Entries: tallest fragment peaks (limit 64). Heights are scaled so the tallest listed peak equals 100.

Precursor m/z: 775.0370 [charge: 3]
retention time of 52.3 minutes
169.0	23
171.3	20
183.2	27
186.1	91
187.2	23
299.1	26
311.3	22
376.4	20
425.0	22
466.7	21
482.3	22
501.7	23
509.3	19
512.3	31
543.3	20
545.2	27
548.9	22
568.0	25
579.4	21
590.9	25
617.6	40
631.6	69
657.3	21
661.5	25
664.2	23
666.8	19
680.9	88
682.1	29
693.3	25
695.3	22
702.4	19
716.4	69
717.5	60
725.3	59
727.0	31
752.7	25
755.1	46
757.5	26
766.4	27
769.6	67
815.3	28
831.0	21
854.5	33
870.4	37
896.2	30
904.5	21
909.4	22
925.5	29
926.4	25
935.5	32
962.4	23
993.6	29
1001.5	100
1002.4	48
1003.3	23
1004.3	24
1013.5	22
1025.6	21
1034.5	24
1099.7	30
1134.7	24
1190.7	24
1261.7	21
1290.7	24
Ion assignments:
y3 +SYR 425.0
y4 +G 482.3
y6 +EN 725.3
y7 +E 854.5
y8 +F 1001.5
y13^2+ 757.5
y14^2+ +D 815.3
y17^2+ +PIW 1013.5
b2 +GQ 186.1
b3 +I 299.1
b5 +PI 509.3
b6 +W 695.3
b8 +DV 909.4
b18^2+ 993.6
b2-NH3 169.0
y8 iso1 1002.4
Sequence: GQIPIWDVANEVFEENGSYR
Confidence: 0.99
Modified residues: none
Precursor mass error: -1.1 ppm
Backbone bonds with an ion: 12 of 19
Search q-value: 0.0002
Source protein: Beta-xylanase (xyn10A, Q0PRN5)
Position in protein: 149-168
Organism: Ruminiclostridium cellulolyticum
Order not fixed by the main ion series: G1-Q2, P4-I5, A9-V12, E15-N16, Y19-R20

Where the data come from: A four-species synthetic wetland community (cellulolytic fermenter, sulfate reducer, hydrogenotrophic and acetoclastic methanogens) was grown on cellulose for 7 days, with or without daily sulfate addition, to study cross-feeding and the response to sulfate intrusion. Conditions of this sample: organism: Ruminiclostridium cellulolyticum + Desulfovibrio vulgaris + Methanospirillum hungatei + Methanosaeta concilii; strain: H10 + Hildenborough + JF-1 + GP6; material: cells (quad-culture cell pellet); medium: modified VM medium with 10 g/L cellulose. Proteolytic enzyme: trypsin. The instrument in this experiment was LTQ Orbitrap Elite; ions were fragmented by HCD. Fragment tolerance: 0.5 m/z.